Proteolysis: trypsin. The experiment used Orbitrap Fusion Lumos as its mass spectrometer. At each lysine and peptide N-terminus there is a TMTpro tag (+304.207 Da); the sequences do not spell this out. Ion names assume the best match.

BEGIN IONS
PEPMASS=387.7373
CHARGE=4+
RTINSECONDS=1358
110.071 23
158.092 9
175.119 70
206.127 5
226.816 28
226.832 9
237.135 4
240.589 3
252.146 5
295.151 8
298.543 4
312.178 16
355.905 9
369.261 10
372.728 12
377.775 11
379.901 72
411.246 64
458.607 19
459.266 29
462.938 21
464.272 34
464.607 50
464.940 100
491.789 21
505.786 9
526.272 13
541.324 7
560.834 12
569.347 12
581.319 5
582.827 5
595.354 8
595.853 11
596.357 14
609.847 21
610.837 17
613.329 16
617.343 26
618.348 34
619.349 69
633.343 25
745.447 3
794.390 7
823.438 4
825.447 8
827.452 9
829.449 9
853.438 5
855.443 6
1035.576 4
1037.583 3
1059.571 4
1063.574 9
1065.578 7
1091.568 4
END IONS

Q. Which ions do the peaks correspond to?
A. 175.119 (y1), 312.178 (y2), 411.246 (y3), 206.127 (y3++), 526.272 (y4), 369.261 (b1++), 298.543 (b2+++), 569.347 (b4++), 379.901 (b4+++), 458.607 (b6+++), 158.092 (y1-NH3), 295.151 (y2-NH3), 794.390 (y6-NH3), 560.834 (b4-NH3++), 110.071 (H immonium)

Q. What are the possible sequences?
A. KREDVHR, very high, 99%

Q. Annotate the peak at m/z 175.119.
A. For m/z 175.119, the assignment is y1: the last residue (R), charge 1+.